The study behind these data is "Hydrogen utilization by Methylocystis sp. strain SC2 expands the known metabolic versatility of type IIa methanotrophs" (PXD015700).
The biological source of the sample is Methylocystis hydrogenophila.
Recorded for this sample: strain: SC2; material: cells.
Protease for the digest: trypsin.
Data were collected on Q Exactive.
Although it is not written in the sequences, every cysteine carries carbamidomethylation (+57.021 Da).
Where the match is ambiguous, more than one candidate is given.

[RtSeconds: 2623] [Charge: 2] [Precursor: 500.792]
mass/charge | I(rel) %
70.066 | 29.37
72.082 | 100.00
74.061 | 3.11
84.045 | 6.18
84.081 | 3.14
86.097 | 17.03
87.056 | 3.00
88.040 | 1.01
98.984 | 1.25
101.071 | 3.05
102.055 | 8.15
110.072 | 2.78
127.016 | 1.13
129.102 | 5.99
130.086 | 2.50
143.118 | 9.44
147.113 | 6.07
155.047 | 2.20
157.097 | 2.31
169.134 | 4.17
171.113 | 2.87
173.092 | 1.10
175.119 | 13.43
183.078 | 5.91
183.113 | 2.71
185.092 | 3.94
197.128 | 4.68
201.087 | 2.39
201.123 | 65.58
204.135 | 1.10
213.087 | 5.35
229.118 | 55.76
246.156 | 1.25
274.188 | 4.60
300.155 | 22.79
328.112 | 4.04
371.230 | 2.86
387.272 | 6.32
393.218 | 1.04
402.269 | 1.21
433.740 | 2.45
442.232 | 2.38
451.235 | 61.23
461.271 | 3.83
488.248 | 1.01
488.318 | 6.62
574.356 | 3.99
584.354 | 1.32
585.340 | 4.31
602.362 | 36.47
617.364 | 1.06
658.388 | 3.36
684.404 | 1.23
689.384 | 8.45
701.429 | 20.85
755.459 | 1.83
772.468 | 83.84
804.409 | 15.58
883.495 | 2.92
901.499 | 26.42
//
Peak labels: y1 +R at 175.119 | y2 +V at 274.188 | y3 +L at 387.272 | y4 +T at 488.318 | y5 +N at 602.362 | y6 +V at 701.429 | y7 +A at 772.468 | b2 +VE at 229.118 | b3 +A at 300.155 | y5-H2O at 584.354 | y5-NH3 at 585.340 | y6-NH3 at 684.404 | y8-H2O at 883.495 | a2 at 201.123 | int(AV-CO) at 143.118 | int(AV) at 171.113 | int(EA-CO) at 173.092 | int(EA-H2O) at 183.078 | int(EA) at 201.087 | immonium V at 72.082 | immonium T at 74.061 | immonium E-H2O at 84.045 | immonium L/I at 86.097 | immonium N at 87.056 | immonium E at 102.055
Sequence: VEAVNTLVR
Estimated probability: 0.99
PTMs: none; Intensity explained: 68%; Backbone bonds with an ion: 7 of 8; Protein match: Large ribosomal subunit protein uL23 (rplW, A0ABX6EIG2); Position in protein: 54-62